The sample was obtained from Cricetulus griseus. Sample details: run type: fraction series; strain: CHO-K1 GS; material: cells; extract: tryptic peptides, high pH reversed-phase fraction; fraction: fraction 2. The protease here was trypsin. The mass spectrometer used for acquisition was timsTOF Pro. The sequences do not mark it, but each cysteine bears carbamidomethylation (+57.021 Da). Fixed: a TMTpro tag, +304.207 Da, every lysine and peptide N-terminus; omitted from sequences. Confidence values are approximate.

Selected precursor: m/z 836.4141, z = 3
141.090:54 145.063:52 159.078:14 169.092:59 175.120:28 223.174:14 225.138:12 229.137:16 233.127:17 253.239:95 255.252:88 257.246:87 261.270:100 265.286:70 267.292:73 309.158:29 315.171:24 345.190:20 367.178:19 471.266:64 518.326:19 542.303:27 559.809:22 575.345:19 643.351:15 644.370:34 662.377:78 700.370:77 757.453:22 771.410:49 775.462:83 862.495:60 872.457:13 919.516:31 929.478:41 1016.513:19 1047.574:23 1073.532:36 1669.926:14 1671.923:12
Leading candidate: GGVGSLSGQADGGSGSGTAGTAPAAGR
Probability correct: 0.99
Mods: only the fixed ones
Molecular formula: C94[13C]7H168N32[15N]2O40
Monoisotopic mass: 2506.2333 Da
Explained intensity: 46%
Precursor neutral mass: 2506.220 Da
Cleavage: one end was not made by the enzyme
Peak assignments:
b6+	775.462
b5+	662.377
y8+	700.370
y5+	471.266
b7+	862.495
y9+	771.410
y11+	929.478
y13+	1073.532
b5-H2O+	644.370
b8+	919.516
y1+	175.120
y6+	542.303
b9+	1047.574
b6-H2O+	757.453
b4+	575.345
y12+	1016.513
b3+	518.326
y7+	643.351
internal-GT	159.078
y10+	872.457